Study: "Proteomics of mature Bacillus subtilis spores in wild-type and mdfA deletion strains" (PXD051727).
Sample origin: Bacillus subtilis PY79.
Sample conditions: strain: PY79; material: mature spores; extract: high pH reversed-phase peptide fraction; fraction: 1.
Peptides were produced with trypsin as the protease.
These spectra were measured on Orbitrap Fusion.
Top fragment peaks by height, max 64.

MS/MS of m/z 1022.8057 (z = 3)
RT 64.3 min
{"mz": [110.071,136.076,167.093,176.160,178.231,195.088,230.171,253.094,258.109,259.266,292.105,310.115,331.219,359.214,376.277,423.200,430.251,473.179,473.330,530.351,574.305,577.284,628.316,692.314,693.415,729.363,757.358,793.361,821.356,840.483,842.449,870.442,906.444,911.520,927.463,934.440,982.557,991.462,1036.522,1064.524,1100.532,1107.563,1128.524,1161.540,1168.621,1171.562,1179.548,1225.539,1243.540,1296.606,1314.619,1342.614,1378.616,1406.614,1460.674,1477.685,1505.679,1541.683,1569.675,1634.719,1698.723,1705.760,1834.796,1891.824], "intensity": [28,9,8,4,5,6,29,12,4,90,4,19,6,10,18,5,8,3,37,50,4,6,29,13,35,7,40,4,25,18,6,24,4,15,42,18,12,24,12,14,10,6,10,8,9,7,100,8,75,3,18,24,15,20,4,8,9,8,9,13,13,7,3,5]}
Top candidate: (tmt)-EAM(ox)DEIGHDYYEAEGEAAFYGPK(tmt) (99%)
Calculated mass: 3065.4006 Da | Mass error: -1.7 ppm | Matched intensity: 83% | Bonds covered: 20 of 22 | Protein match: Threonine--tRNA ligase 1 (thrS, P18255) | Organism: Bacillus subtilis | Observed mass: 3065.395 Da
Matched peaks: 376.277 y1, 473.330 y2, 530.351 y3, 693.415 y4, 840.483 y5, 911.520 y6, 982.557 y7, 1168.621 y9, 359.214 b1, 430.251 b2, 577.284 b3, 692.314 b4, 821.356 b5, 934.440 b6, 991.462 b7, 1128.524 b8, 1243.540 b9, 1406.614 b10, 1569.675 b11, 1698.723 b12, 1179.548 y19-NH3++, 628.316 b4-CH4SO, 757.358 b5-CH4SO, 870.442 b6-CH4SO, 927.463 b7-CH4SO, 1064.524 b8-CH4SO, 1225.539 b9-H2O, 1342.614 b10-CH4SO, 1505.679 b11-CH4SO, 1634.719 b12-CH4SO, 1705.760 b13-CH4SO, 1834.796 b14-CH4SO, 1891.824 b15-CH4SO, 331.219 a1, 793.361 a5, 906.444 a6, 1100.532 a8, 1378.616 a10, 1541.683 a11, 167.093 int. GH-CO, 195.088 int. GH, 253.094 int. HD, 258.109 int. AEG, 310.115 int. GHD, 423.200 int. IGHD, 473.179 int. GHDY, 110.071 immonium H, 136.076 immonium Y, 230.171 whole tag